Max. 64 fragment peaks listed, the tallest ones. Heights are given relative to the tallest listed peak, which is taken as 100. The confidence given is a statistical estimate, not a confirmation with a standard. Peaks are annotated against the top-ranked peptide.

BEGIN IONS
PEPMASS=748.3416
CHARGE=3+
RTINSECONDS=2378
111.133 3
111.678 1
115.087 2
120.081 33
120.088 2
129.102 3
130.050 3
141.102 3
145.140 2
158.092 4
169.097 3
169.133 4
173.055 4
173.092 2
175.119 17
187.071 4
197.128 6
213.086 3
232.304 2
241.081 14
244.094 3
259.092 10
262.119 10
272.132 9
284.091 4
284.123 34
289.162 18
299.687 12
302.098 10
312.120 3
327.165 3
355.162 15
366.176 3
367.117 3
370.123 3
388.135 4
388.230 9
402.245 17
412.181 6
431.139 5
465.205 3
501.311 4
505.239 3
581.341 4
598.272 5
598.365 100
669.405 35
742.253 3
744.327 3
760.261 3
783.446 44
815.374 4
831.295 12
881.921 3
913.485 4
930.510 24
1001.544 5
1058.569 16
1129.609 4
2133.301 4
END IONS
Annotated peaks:
  120.081 imm(F)
  141.102 internal AP-28
  158.092 y1-17
  169.097 internal AP
  169.133 internal PV-28
  173.055 b2
  175.119 y1
  187.071 internal GE
  197.128 internal PV
  241.081 internal EE-18
  244.094 internal DAG
  259.092 internal EE
  262.119 internal FN
  272.132 y2-17
  284.091 b3-18
  284.123 internal PAD
  289.162 y2
  299.687 y5^2
  302.098 b3
  355.162 internal APAD
  370.123 internal EEE-18
  388.135 internal EEE
  402.245 y3
  412.181 internal PADAG
  431.139 b4
  501.311 y4
  581.341 y5-17
  598.365 y5
  669.405 y6
  742.253 b7-18
  760.261 b7
  783.446 y7
  831.295 b8
  913.485 y8-17
  930.510 y8
  1001.544 y9
  1058.569 y10
  1129.609 y11
Potential peptides:
* DGEEEEAAPADAGAFNAPVINR, 0.99
Molecular formula: C94H143N27O37; Calculated mass: 2242.0138 Da; From protein: cAMP-dependent protein kinase type II-beta regulatory subunit (PRKAR2B, P31323); Neutral mass: 2242.003 Da; Stretches of unproven order: D1-G2, E5-A7, P9-D11

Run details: The sample originates from Homo sapiens. Ions fragmented via HCD.